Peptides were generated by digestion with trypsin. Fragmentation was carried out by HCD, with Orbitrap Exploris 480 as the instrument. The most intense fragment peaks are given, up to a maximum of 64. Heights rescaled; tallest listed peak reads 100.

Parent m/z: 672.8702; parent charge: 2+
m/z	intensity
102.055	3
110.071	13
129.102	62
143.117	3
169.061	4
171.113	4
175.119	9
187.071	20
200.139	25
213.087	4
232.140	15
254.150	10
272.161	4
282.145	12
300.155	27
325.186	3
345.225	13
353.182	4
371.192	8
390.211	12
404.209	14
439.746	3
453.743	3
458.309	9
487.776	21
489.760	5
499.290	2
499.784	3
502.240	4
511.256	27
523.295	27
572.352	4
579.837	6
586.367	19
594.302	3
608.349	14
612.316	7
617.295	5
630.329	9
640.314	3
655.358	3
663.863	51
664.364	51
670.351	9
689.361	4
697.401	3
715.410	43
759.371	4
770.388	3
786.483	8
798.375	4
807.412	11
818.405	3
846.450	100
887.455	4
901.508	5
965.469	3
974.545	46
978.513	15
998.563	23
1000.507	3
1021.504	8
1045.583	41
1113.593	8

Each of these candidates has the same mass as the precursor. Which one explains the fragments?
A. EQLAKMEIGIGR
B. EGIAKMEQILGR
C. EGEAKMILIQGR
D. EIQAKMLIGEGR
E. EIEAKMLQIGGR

Selected: B, EGIAKMEQILGR. For the b and y ions, the match counts are 9 for A, 21 for B, 8 for C, 7 for D and 4 for E.

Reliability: high
Explained peaks: 175.119 y_1, 232.140 y_2, 345.225 y_3, 458.309 y_4, 586.367 y_5, 715.410 y_6, 846.450 y_7, 974.545 y_8, 487.776 y_8^2, 1045.583 y_9, 523.295 y_9^2, 579.837 y_10^2, 608.349 y_11^2, 187.071 b_2, 300.155 b_3, 371.192 b_4, 499.290 b_5, 630.329 b_6, 759.371 b_7, 1000.507 b_9, 1113.593 b_10, 697.401 y_6-18, 169.061 b_2-18, 282.145 b_3-18, 353.182 b_4-18, 612.316 b_6-18, 102.055 a_1, 272.161 a_3, 663.863 precursor-18^2, 143.117 int. GI-28, 171.113 int. GI, 200.139 int. AK, 664.364 precursor-18^2 M+1
Probably mixed in: GVERIDHVDPDITLNGLR (3+), giving 572.352 y_5, 670.351 b_6, 786.483 y_7, 807.412 b_7, 901.508 y_8, 998.563 y_9, 1021.504 b_9